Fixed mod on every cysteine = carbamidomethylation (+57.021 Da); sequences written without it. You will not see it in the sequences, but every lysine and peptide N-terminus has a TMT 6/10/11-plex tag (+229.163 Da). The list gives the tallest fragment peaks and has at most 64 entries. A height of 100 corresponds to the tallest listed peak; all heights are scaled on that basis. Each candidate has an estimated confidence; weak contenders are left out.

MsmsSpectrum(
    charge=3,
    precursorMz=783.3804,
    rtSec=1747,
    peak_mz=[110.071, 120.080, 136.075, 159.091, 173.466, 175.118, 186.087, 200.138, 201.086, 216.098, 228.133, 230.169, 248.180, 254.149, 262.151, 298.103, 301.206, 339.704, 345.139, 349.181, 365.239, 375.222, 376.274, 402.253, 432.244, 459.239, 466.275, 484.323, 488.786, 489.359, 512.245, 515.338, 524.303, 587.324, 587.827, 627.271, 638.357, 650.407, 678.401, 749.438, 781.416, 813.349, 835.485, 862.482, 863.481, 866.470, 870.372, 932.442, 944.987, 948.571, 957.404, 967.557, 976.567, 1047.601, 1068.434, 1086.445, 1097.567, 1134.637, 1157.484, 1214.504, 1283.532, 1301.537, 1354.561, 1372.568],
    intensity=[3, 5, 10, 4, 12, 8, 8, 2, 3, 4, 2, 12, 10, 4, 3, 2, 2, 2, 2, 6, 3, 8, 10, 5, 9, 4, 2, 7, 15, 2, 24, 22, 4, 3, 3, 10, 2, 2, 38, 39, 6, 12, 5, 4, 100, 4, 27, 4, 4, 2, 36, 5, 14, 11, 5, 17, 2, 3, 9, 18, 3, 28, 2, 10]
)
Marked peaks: 136.075: Y immonium, 159.091: W immonium, 175.118: y1, 186.087: int AN, 200.138: int NL-CO, 201.086: int AE, 216.098: int ASG, 228.133: int NL, 230.169: cleaved tag, 262.151: y2, 301.206: b1, 345.139: int SGAE, 349.181: y3, 402.253: b2, 512.245: y4, 515.338: b3, 627.271: y5, 650.407: a4, 678.401: b4, 749.438: b5, 813.349: y6, 835.485: a6, 863.481: b6, 870.372: y7, 948.571: a7, 957.404: y8, 976.567: b7, 1047.601: b8, 1068.434: y9-H2O, 1086.445: y9, 1134.637: b9, 1157.484: y10, 1214.504: y11, 1283.532: y12-H2O, 1301.537: y12, 1354.561: y13-H2O, 1372.568: y13
Top hit: ATLYANLASGAESGWDYSSR
P(correct): 0.99
Modified residues: only the fixed ones; Theoretical neutral mass: 2347.1283 Da; Mass error: -3.8 ppm; Bonds covered: 19 of 19; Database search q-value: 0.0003; Source protein: Trehalase (CTHT_0056580, G0SCB0); Protein's organism: Chaetomium thermophilum; Order taken from the database: none

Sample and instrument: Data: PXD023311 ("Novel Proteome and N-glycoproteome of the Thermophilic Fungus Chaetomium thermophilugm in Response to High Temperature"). The material is from Thermochaetoides thermophila. Conditions of this sample: strain: CGMCC 3.17990; material: mycelium; medium: CCM medium; time: 3 days growth; temperature: 30, 50 and 55 °C mixed in one TMT set; fraction: 8. Protease for the digest: trypsin. Tandem mass spectra were obtained on Q Exactive Plus by means of HCD fragmentation.